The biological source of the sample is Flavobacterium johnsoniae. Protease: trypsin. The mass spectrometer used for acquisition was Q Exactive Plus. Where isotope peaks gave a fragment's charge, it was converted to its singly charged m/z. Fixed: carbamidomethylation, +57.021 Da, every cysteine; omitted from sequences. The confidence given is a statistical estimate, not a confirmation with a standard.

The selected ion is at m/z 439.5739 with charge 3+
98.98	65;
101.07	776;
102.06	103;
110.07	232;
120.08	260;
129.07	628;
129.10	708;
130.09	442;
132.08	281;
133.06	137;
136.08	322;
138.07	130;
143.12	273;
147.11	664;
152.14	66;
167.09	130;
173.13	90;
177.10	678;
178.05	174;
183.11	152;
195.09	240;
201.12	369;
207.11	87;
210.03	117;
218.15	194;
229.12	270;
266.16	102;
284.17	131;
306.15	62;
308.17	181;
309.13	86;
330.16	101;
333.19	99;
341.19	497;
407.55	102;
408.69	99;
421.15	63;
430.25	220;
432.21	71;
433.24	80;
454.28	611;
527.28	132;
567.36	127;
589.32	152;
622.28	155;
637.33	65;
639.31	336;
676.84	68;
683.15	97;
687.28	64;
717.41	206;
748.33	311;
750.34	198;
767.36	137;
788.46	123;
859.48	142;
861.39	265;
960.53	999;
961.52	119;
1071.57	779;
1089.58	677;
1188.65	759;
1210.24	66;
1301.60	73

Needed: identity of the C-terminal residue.
Lysine (K)

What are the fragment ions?
- 960.53: y9
- 1071.57: y10-H2O
- 101.07: a2
- 1188.65: y11
- 129.10: y1-H2O
- 1089.58: y10
- 147.11: y1
- 129.07: b2
- 130.09: y1-NH3
- 201.12: y2-NH3
- 229.12: int(VE)
- 430.25: y8++
- 717.41: y6
- 218.15: y2
- 589.32: y5
- 859.48: y8
- 788.46: y7
- 102.06: imm(E)

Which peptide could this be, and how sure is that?
GAVETAAKEEIAK
ID confidence: very strong
Competing matches: n/a

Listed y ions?
y1, y2, y5, y6, y7, y8, y9, y10 and y11.

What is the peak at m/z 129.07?
The ion b2 gives the peak at m/z 129.07; it corresponds to the first 2 residues (GA), charge 1+.

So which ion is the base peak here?
Assignment for m/z 960.53: y9, i.e. the last 9 residues (TAAKEEIAK), charge 1+.

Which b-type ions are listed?
b2.